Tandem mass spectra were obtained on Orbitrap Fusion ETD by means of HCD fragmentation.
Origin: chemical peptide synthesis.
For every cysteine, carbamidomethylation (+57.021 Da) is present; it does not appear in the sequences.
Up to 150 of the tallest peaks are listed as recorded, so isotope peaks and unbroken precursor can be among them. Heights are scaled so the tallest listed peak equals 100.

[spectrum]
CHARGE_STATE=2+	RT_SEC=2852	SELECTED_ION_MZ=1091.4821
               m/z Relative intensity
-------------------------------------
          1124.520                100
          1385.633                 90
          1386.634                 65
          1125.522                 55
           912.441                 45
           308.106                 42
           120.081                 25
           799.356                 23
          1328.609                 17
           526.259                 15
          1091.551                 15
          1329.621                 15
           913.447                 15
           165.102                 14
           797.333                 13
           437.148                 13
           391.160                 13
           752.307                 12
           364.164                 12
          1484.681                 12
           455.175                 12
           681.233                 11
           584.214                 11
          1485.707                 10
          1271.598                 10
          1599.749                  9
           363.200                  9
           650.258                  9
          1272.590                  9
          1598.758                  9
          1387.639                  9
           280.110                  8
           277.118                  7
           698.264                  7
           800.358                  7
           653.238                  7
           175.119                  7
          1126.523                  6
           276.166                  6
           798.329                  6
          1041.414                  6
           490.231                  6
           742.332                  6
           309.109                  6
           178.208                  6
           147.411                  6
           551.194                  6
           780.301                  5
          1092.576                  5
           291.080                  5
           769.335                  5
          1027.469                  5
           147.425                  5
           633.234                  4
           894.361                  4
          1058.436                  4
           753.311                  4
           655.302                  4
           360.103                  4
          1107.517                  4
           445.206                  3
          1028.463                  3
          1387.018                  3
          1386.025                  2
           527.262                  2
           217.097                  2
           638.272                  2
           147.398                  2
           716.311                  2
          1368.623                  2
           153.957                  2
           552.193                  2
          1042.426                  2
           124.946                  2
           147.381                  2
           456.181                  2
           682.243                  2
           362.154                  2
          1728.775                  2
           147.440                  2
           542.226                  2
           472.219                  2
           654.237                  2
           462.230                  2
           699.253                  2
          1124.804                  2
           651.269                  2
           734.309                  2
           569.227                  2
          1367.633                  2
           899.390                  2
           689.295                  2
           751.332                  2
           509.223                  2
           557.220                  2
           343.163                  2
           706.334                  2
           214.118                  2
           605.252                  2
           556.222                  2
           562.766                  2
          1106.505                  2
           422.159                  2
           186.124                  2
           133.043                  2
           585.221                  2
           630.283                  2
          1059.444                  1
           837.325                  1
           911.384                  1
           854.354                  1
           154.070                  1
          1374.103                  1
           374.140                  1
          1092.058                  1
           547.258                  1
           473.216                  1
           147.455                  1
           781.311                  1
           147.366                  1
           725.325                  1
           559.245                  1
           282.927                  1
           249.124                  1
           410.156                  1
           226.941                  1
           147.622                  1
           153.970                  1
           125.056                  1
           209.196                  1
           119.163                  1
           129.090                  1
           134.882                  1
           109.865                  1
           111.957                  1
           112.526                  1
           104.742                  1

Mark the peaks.
y1 175.119 | y2 276.166 | y3 363.200 | y4 526.259 | y5 655.302 | y6 742.332 | y7 799.356 | y8 912.441 | y9 1027.469 | y10 1124.520 | y10²⁺ 562.766 | y11 1271.598 | y12 1328.609 | y13 1385.633 | y14 1484.681 | y15 1598.758 | b2 308.106 | b3 455.175 | b4 584.214 | b5 698.264 | b6 797.333 | b7 854.354 | b8 911.384 | b9 1058.436 | y4-NH3 509.223 | y5-NH3 638.272 | y6-NH3 725.325 | y10-H2O 1106.505 | y10-NH3 1107.517 | y13-H2O 1367.633 | y13-NH3 1368.623 | b5-NH3 681.233 | b6-NH3 780.301 | b7-NH3 837.325 | b8-NH3 894.361 | b9-NH3 1041.414 | a2 280.110 | a4 556.222 | a6 769.335 | NV-CO internal 186.124 | NV internal 214.118 | FE-CO internal 249.124 | FE internal 277.118 | ENV internal 343.163 | FEN internal 391.160 | CFE internal 437.148 | FENV internal 490.231 | CFEN internal 551.194 | F immonium 120.081 | C(cam) immonium 133.043 | b2 iso1 309.109 | b3 iso1 456.181 | y4 iso1 527.262 | CFEN internal iso1 552.193 | b4 iso1 585.221 | b5-NH3 iso1 682.243 | b6-NH3 iso1 781.311 | b6 iso1 798.329 | y7 iso1 800.358 | y8 iso1 913.447 | y9 iso1 1028.463 | b9-NH3 iso1 1042.426 | b9 iso1 1059.444 | y10 iso1 1125.522 | y10 iso2 1126.523 | y11 iso1 1272.590 | y12 iso1 1329.621 | y13 iso1 1386.634 | y13 iso2 1387.639 | y14 iso1 1485.707 | y15 iso1 1599.749

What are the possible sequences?
  FCFENVGGFPDLGSEYSTR, confident

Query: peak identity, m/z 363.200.
m/z 363.200 = y3; the last 3 residues (STR), charge 1+.

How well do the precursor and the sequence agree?
The m/z calculates to 1091.4809, so the error is +1.1 ppm.

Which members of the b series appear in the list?
b2, b3, b4, b5, b6, b7, b8 and b9.